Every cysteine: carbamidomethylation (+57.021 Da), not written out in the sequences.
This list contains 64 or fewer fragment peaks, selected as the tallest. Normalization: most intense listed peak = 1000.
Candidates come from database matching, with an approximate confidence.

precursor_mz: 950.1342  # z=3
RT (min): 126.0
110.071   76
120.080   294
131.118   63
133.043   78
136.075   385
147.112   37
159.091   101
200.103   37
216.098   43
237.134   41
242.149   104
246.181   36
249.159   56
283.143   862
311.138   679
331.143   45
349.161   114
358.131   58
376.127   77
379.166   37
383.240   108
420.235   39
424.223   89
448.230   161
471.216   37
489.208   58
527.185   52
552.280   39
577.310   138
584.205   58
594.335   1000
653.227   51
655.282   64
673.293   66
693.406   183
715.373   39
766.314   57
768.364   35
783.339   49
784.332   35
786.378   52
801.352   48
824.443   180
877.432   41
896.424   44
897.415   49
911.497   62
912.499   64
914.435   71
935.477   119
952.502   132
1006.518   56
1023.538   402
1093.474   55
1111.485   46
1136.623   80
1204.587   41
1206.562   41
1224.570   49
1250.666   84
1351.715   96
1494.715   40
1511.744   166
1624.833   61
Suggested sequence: FYIQGGDWGSLICTNIAQMVPNHVK, 99%
Modifications: only the fixed ones | Molecular formula: C128H194N34O36S2 | Calculated mass: 2847.3836 Da | Mass error: -1.0 ppm | Backbone bonds with an ion: 17 of 24 | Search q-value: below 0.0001 | Source protein: Epoxide hydrolase 1 (Ephx1, Q9D379) | Position in protein: 220-244 | Protein's organism: Mus musculus | Residues whose order the peaks leave open: F1-Y2, G5-S10, P21-N22
Assignments:
110.071   76 (imm H)
120.080   294 (imm F)
131.118   63 (none)
133.043   78 (imm C(cam))
136.075   385 (imm Y)
147.112   37 (y1)
159.091   101 (imm W)
200.103   37 (internal AQ)
216.098   43 (internal TN)
237.134   41 (internal HV)
242.149   104 (internal IQ)
246.181   36 (y2)
249.159   56 (none)
283.143   862 (a2)
311.138   679 (b2)
331.143   45 (internal AQM)
349.161   114 (internal PNH)
358.131   58 (none)
376.127   77 (internal CTN)
379.166   37 (none)
383.240   108 (y3)
420.235   39 (none)
424.223   89 (b3)
448.230   161 (internal VPNH)
471.216   37 (none)
489.208   58 (internal ICTN)
527.185   52 (none)
552.280   39 (b4)
577.310   138 (y5-NH3)
584.205   58 (none)
594.335   1000 (y5)
653.227   51 (none)
655.282   64 (none)
673.293   66 (none)
693.406   183 (y6)
715.373   39 (none)
766.314   57 (none)
768.364   35 (none)
783.339   49 (none)
784.332   35 (none)
786.378   52 (none)
801.352   48 (none)
824.443   180 (y7)
877.432   41 (none)
896.424   44 (none)
897.415   49 (none)
911.497   62 (none)
912.499   64 (none)
914.435   71 (none)
935.477   119 (y8-NH3)
952.502   132 (y8)
1006.518   56 (y9-NH3)
1023.538   402 (y9)
1093.474   55 (b10-H2O)
1111.485   46 (b10)
1136.623   80 (y10)
1204.587   41 (y22-NH3^2)
1206.562   41 (b11-H2O)
1224.570   49 (b11)
1250.666   84 (y11)
1351.715   96 (y12)
1494.715   40 (y13-NH3)
1511.744   166 (y13)
1624.833   61 (y14)

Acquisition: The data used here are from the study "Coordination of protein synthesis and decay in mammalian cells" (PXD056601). The sample is from Mus musculus. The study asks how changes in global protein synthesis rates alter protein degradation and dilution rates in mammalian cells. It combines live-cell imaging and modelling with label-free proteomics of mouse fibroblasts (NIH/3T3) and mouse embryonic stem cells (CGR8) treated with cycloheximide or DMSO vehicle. Peptides were generated by digestion with trypsin. The instrument was Orbitrap Exploris 480, and the fragmentation method was HCD.